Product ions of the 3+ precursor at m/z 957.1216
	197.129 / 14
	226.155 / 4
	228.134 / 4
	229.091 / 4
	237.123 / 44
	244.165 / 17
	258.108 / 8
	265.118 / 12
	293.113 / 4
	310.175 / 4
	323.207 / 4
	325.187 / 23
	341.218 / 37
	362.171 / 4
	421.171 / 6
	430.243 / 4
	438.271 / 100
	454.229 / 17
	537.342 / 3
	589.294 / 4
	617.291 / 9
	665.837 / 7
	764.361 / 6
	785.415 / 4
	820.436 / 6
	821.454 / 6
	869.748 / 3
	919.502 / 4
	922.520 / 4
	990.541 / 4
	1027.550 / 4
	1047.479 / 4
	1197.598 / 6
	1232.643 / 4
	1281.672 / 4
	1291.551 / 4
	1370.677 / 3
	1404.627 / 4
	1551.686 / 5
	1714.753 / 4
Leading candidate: TYPVQEYFLEDC(pam)IQM(ox)THFVPPPK
Confidence in the match: very weak
Precursor neutral mass: 2868.343 Da
Annotated peaks: 197.129 = internal PV | 226.155 = y2-H2O | 228.134 = internal VQ | 237.123 = a2 | 244.165 = y2 | 258.108 = internal QE | 265.118 = b2 | 293.113 = internal EY | 323.207 = y3-H2O | 325.187 = internal PVQ | 341.218 = y3 | 362.171 = b3 | 421.171 = internal QEY | 438.271 = y4 | 454.229 = internal PVQE | 537.342 = y5 | 589.294 = b5 | 617.291 = internal PVQEY | 764.361 = internal PVQEYF | 821.454 = y7 | 922.520 = y8 | 1197.598 = y10

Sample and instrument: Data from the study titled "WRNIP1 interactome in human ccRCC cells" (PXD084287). Organism of origin: Homo sapiens. Sample conditions: strain: 786-O; material: cell lysate immunoprecipitate; health: clear cell renal cell carcinoma; treatment: MG132; time: 6 h; extract: anti-WRNIP1 immunoprecipitation. Protease used: trypsin. Fragmentation: HCD; instrument: Q Exactive HF.